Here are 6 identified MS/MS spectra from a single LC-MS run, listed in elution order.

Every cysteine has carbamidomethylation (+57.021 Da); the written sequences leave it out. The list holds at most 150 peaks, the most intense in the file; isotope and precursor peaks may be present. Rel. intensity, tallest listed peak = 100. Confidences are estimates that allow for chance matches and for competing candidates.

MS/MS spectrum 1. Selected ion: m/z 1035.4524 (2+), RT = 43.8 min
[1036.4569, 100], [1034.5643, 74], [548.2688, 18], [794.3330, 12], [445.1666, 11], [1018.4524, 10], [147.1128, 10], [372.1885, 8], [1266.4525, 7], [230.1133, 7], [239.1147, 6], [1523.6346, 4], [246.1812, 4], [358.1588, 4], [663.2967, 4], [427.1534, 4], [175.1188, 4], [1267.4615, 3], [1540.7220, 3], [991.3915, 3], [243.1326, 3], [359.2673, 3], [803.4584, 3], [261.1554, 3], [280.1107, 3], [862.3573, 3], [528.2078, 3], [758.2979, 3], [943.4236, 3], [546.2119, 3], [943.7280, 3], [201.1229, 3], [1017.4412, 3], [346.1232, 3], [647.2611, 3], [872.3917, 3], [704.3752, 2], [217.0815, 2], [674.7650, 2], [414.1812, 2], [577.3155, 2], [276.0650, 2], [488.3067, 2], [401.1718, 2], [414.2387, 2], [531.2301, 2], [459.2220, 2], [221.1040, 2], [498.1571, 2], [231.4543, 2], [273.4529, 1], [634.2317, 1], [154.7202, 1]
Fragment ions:
147.11,y1
246.18,y2
280.11,a2
346.12,internal TDE
358.16,internal DEI
359.27,y3
427.15,b3-18
445.17,b3
488.31,y4
528.21,b4-18
546.21,b4
647.26,b5
704.38,y6
803.46,y7
862.36,b7
872.39,y15-18^2
991.39,b8
1266.45,b10
1267.46,b10 isotope
First choice: CFHTTNTECDVTDEIVK as its M+1 isotope (secure)
Theoretical neutral mass: 2067.8878 Da

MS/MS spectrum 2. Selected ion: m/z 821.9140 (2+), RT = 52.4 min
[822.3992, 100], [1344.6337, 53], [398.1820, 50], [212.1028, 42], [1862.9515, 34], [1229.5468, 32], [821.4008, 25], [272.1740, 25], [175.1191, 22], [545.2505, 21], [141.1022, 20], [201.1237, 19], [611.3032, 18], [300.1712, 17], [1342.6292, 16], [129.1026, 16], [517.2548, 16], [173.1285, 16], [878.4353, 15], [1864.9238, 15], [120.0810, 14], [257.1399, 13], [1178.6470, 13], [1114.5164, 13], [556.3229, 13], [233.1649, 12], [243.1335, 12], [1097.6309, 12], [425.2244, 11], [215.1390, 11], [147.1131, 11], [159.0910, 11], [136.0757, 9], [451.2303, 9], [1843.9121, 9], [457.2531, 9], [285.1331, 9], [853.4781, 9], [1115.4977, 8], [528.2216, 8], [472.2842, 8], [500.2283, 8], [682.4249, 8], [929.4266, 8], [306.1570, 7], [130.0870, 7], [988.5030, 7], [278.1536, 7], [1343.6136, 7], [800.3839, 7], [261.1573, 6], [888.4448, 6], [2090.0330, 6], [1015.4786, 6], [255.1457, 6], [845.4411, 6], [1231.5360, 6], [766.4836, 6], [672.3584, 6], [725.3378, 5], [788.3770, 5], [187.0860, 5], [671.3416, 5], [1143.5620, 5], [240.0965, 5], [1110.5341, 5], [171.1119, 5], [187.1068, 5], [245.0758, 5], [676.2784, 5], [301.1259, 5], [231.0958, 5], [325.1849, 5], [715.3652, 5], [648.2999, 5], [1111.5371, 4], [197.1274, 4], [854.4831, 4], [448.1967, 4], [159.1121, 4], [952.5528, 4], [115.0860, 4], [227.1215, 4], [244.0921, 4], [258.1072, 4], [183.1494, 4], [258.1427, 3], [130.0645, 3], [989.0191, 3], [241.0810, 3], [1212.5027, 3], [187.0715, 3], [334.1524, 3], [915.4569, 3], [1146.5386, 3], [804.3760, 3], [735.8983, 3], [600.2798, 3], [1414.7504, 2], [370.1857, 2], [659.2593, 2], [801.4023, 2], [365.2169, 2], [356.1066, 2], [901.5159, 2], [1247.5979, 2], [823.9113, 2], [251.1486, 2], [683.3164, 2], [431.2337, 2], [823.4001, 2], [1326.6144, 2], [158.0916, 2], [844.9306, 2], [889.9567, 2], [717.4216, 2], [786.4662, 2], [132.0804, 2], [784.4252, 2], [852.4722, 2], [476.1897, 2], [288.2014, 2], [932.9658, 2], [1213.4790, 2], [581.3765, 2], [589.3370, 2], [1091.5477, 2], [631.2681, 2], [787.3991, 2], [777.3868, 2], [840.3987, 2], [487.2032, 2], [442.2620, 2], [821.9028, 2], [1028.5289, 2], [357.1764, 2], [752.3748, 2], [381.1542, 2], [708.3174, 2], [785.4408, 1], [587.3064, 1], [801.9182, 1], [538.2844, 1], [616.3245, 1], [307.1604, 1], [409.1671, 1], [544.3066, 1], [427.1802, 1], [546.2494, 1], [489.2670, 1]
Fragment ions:
158.09,y1-17
159.09,W immonium
175.12,y1
255.15,y2-17
272.17,y2
300.17,b2
457.25,y4
556.32,y5
671.34,y6
800.38,y7
821.40,prec^2
821.90,prec^2 isotope
929.43,y8
1114.52,y10
1212.50,y11-17
1229.55,y11
1342.63,y12
First choice: IWLN(deam)GQEEDVGQPR as its M+1 isotope (probable)
Theoretical neutral mass: 1640.7794 Da

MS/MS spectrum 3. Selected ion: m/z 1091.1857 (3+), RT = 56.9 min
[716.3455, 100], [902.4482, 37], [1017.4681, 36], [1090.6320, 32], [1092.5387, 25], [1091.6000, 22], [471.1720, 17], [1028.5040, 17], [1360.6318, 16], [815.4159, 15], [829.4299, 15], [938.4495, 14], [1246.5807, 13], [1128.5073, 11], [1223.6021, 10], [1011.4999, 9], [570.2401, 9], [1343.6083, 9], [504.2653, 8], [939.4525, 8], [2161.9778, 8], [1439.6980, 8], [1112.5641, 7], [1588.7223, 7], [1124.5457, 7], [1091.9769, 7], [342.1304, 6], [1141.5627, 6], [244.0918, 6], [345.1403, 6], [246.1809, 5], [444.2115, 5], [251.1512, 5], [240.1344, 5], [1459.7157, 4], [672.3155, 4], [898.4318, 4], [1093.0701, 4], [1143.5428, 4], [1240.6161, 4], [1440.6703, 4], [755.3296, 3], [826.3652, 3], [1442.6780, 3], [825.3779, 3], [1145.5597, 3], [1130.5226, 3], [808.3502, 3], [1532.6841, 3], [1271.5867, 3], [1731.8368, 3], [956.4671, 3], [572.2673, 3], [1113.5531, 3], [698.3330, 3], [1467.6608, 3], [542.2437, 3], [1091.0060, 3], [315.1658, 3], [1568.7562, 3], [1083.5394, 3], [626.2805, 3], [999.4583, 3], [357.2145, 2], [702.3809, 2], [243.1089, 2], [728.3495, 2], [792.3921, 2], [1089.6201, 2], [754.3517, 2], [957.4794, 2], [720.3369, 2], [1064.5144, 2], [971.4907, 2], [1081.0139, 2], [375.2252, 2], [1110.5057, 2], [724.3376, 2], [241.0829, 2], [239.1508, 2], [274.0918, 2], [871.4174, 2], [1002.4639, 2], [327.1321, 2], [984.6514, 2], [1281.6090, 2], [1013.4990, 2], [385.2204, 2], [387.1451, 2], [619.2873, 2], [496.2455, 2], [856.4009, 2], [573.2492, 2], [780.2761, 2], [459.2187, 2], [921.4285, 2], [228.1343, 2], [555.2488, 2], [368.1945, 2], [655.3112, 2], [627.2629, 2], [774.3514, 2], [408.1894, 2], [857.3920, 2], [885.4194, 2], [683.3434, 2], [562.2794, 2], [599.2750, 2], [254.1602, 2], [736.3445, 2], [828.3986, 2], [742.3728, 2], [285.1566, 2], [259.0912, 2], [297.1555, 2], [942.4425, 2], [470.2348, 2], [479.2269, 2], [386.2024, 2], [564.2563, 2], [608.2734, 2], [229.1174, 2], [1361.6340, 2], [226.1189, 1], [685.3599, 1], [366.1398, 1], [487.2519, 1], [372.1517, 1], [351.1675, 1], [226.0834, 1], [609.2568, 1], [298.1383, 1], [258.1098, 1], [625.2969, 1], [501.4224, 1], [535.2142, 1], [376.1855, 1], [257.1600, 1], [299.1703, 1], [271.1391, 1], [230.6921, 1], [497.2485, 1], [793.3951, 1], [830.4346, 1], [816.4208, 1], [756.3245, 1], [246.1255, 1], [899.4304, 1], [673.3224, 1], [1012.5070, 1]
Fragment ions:
228.13,internal QV
229.12,internal VE
239.15,b2-18
240.13,b2-17
241.08,internal EE-18
244.09,internal DQ
246.18,y2
257.16,b2
258.11,internal QE
259.09,internal EE
285.16,internal GQV
297.16,internal VNT-18
299.17,internal LGQ
315.17,internal VNT
327.13,internal TDQ-18
342.13,internal PDE
345.14,internal TDQ
357.21,y3-18
368.19,b3-17
375.23,y3
385.22,b3
386.20,internal KQE
444.21,internal QVTD
471.17,internal PDEE
496.25,b4-18
497.25,b4-18 isotope
504.27,y4
562.28,b10-18^2
564.26,y10-18^2
570.24,internal PDEEV
619.29,y5
625.30,b5-18
626.28,b5-17
698.33,y6-18
716.35,y6
720.34,b13-17^2
755.33,b6-17
815.42,y7
816.42,y7 isotope
825.38,b7-18
826.37,b7-17
885.42,y8-17
898.43,b16-17^2
902.45,y8
938.45,b8-18
939.45,b8-18 isotope
956.47,b8
999.46,y9-18
1013.50,b9
1017.47,y9
1113.55,a10
1128.51,y10-17
1141.56,b10
1223.60,b11-17
1240.62,b11
1246.58,y11
1343.61,y12-17
1360.63,y12
1361.63,y12 isotope
1440.67,b26-17^2
1442.68,y13-17
1459.72,y13
1588.72,y14
First choice: QKQEEEALGQVTDQVEVNTQN(deam)SVPDEEVK (secure)
Theoretical neutral mass: 3270.5376 Da
Precursor error: -0.7 ppm

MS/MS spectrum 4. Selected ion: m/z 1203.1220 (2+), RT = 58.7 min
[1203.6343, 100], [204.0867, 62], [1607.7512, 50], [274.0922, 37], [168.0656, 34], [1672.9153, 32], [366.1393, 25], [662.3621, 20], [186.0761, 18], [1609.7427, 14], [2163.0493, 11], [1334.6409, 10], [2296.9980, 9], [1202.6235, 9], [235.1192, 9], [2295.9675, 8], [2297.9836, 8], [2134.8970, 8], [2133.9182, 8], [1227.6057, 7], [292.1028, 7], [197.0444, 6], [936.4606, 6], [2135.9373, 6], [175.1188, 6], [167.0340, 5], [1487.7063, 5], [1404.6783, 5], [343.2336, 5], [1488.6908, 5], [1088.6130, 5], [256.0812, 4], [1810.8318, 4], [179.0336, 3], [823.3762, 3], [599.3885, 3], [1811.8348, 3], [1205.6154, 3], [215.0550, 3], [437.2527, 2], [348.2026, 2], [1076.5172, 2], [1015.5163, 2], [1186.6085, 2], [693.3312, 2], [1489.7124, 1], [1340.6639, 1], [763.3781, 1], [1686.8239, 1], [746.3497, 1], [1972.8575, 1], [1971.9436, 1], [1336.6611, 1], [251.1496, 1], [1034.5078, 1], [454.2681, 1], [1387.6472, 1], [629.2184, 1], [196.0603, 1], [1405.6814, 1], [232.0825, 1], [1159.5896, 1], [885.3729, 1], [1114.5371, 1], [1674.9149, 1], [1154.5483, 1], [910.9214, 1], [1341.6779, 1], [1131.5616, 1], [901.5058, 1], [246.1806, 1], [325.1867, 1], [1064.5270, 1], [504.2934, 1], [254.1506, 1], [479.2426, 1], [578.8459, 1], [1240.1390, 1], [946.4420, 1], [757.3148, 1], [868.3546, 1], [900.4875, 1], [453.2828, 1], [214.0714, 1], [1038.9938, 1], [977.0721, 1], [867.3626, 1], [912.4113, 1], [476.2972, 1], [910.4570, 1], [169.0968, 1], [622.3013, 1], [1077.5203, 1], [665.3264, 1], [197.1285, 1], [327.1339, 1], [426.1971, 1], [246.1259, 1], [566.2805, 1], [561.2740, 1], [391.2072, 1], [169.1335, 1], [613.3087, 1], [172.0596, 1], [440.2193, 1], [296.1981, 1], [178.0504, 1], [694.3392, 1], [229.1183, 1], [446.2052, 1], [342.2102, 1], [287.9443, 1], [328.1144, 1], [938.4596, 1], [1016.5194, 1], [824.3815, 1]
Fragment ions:
246.18,y2
343.23,y3
453.28,y4-18
454.27,y4-17
476.30,b4
599.39,y5
900.49,y7
1015.52,y8
1016.52,y8 isotope
1202.62,prec^2
1227.61,y10
1340.66,y11
1341.68,y11 isotope
1487.71,b13-17
2163.05,y18
First choice: IKPHLMSQELPDDWDKQPVK as its M+1 isotope (probable)
Theoretical neutral mass: 2403.2257 Da

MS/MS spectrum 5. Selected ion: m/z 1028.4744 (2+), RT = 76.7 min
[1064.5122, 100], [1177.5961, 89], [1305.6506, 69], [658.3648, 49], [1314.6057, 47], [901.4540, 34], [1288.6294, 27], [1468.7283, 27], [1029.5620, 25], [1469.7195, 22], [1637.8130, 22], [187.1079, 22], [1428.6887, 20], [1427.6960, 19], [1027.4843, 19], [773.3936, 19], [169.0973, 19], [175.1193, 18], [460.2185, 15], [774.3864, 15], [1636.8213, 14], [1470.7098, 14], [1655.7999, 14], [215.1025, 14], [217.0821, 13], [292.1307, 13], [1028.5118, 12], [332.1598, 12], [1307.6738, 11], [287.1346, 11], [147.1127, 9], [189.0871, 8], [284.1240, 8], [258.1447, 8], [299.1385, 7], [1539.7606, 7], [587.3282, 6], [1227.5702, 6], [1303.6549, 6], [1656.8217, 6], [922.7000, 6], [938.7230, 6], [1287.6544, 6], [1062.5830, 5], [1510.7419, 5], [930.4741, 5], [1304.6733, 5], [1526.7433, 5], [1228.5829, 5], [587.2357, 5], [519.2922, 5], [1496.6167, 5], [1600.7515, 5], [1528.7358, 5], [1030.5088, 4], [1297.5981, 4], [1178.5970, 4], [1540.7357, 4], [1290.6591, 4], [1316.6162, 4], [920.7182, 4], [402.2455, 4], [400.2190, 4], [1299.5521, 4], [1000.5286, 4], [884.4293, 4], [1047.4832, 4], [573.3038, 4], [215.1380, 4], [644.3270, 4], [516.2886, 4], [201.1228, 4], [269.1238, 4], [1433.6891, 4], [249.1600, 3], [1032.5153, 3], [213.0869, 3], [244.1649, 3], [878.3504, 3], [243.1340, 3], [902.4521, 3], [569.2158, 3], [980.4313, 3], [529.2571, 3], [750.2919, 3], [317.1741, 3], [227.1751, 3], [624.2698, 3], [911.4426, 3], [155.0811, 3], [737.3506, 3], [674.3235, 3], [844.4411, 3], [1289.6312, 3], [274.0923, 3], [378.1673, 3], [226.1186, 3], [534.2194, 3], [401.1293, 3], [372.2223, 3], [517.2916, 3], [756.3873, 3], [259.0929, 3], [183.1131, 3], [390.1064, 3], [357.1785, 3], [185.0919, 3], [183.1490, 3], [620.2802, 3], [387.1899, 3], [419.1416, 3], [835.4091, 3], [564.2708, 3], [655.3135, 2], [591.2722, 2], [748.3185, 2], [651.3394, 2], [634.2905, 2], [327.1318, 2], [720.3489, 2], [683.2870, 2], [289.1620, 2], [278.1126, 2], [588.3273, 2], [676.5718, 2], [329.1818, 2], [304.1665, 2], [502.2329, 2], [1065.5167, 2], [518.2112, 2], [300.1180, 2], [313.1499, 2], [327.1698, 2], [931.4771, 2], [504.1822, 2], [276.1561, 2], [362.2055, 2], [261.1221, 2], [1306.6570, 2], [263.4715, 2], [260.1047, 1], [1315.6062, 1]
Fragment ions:
169.10,internal PA
175.12,y1
185.09,internal DP-28
189.09,a2
213.09,internal DP
217.08,b2
284.12,internal DPA
292.13,internal YQ
300.12,internal SDP
332.16,internal PAY
401.13,b4-18
402.25,y3
419.14,b4
460.22,internal PAYQ
516.29,y4
517.29,y4 isotope
569.22,b6-18
573.30,internal PAYQL
587.24,b6
587.33,y5
588.33,y5 isotope
644.33,y11-18^2
658.36,y6
750.29,b7
773.39,y7
878.35,b8
884.43,y8-17
901.45,y8
902.45,y8 isotope
1047.48,y9-17
1064.51,y9
1065.52,y9 isotope
1177.60,y10
1178.60,y10 isotope
1287.65,y11-18
1288.63,y11-17
1289.63,y11-17 isotope
1305.65,y11
1306.66,y11 isotope
1468.73,y12
1469.72,y12 isotope
1539.76,y13
1636.82,y14
1637.81,y14 isotope
First choice: SESDPAYQLYQDAANNLR as its M+1 isotope (secure)
Theoretical neutral mass: 2053.9341 Da
Species: Ovis aries

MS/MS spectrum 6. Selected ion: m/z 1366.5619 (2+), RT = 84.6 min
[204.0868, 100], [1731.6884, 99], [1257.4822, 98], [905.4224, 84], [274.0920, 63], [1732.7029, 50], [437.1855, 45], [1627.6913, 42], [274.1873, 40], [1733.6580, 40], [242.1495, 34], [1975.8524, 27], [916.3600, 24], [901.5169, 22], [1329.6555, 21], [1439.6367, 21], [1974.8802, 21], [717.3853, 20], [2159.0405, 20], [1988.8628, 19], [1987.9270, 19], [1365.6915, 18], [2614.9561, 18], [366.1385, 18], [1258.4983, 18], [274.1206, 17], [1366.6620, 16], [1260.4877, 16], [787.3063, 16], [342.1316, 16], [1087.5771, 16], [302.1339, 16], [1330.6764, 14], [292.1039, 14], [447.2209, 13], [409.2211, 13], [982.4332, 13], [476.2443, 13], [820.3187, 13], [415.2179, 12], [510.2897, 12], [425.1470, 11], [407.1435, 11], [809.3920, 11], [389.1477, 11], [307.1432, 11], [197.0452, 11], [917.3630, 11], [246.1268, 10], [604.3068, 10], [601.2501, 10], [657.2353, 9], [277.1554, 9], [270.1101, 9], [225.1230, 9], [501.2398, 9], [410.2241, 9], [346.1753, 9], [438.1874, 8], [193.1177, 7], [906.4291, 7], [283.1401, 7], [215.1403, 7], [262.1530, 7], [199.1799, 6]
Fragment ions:
270.11,b3-18
307.14,y2
342.13,internal PED
346.18,internal TFP
425.15,internal TYC
437.19,internal YCL
438.19,internal YCL isotope
601.25,y4
657.24,internal PEDEGE
787.31,y6
916.36,y7
917.36,y7 isotope
982.43,b8-18
1257.48,y10
1731.69,y14
1732.70,y14 isotope
First choice: GETYCLYLPETFPEDEGEYMCK as its M+1 isotope (probable)
Theoretical neutral mass: 2730.1176 Da

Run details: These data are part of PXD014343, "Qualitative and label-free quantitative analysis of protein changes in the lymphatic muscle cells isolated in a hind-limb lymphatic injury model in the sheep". Sample organism: Ovis aries. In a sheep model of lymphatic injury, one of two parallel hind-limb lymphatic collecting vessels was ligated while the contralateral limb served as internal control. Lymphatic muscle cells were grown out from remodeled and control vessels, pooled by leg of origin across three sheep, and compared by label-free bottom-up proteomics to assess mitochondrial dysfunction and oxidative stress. Experimental condition: material: primary lymphatic muscle cells (cultured); medium: DMEM high glucose with 10% fetal bovine serum; pooling: cells pooled from three sheep by leg of origin. Peptides were generated by digestion with trypsin. The instrument in this experiment was Q Exactive.